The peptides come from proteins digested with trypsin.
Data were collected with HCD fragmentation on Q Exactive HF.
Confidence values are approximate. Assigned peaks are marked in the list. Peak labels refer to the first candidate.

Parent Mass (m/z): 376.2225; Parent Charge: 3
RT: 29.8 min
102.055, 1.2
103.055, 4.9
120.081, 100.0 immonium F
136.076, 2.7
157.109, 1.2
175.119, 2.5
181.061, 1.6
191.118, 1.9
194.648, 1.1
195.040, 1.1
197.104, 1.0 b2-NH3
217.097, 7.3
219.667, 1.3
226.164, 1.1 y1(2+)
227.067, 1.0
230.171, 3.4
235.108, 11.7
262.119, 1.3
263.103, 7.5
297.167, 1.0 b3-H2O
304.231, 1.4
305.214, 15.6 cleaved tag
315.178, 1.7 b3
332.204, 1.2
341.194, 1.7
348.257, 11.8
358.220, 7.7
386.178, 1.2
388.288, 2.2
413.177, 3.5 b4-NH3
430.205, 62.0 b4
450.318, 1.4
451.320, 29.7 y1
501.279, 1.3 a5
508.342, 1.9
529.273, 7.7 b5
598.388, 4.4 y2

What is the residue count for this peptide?
It has 7 residues.

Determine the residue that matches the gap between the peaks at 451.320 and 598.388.
With a residue mass of 147.068, phenylalanine (F) matches the gap of 147.068.

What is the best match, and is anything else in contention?
RGTDVFK(tmtpro) [probable, 90%]

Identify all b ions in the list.
b3, b4 and b5.